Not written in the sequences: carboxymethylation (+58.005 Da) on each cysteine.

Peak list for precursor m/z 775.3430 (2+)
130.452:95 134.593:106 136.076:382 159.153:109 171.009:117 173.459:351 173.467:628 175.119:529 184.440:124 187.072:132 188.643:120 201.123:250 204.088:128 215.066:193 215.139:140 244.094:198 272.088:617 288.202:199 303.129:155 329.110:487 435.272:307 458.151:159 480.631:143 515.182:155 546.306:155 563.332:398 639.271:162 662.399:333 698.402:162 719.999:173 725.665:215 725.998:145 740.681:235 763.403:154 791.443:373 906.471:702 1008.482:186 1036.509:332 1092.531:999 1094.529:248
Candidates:
  (ac)-GDGGEGEDEVQFLR	99%
Mods: acetylation on the N-terminus; Formula: C64H96N18O27; Mass error: +1.4 ppm; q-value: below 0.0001
Peak annotations:
175.119 y1
187.072 a2
215.066 b2
244.094 a3
272.088 b3
288.202 y2
329.110 b4
435.272 y3
458.151 b5
515.182 b6
546.306 y4-NH3
563.332 y4
662.399 y5
791.443 y6
906.471 y7
1092.531 y9

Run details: Taxon: Sus scrofa. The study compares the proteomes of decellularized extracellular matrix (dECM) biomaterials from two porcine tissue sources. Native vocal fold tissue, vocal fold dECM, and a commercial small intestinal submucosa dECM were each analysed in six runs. Experimental condition: material: vocal fold; treatment: decellularized. Cleavage enzyme: trypsin. Note that the instrument was Orbitrap Fusion.